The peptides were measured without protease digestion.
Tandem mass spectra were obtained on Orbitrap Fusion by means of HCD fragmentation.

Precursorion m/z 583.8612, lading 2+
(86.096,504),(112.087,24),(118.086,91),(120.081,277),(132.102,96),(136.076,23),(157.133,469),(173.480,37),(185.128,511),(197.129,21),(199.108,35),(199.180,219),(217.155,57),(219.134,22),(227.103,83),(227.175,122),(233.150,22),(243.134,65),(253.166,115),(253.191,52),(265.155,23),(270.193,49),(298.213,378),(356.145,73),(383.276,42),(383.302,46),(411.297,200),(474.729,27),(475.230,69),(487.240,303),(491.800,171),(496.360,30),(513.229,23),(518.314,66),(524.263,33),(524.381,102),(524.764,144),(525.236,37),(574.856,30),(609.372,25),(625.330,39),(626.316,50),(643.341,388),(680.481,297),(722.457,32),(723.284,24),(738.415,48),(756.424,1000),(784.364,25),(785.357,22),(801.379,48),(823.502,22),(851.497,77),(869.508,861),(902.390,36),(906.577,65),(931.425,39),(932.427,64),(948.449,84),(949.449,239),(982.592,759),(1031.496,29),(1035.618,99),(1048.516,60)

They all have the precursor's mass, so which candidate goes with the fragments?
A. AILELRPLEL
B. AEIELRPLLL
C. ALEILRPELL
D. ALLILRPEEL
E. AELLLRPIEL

(D)
b and y ions matched: 9 for A, 3 for B, 6 for C, 15 for D and 4 for E.

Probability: 99%
Fragment annotation:
- 86.096: imm(L/I)
- 112.087: imm(R-NH3)
- 132.102: y1
- 157.133: a2
- 185.128: b2
- 199.108: int PE-CO
- 199.180: int LL-CO
- 227.103: int PE
- 227.175: int LL
- 243.134: y2-H2O
- 270.193: int LR
- 298.213: b3
- 356.145: int PEE
- 383.276: int ILR
- 383.302: a4
- 411.297: b4
- 487.240: y4
- 491.800: y8²⁺
- 496.360: int LILR
- 518.314: b9²⁺
- 524.381: b5
- 574.856: precursor-H2O²⁺
- 625.330: y5-H2O
- 626.316: y5-NH3
- 643.341: y5
- 680.481: b6
- 738.415: y6-H2O
- 756.424: y6
- 851.497: y7-H2O
- 869.508: y7
- 906.577: b8
- 982.592: y8
- 1035.618: b9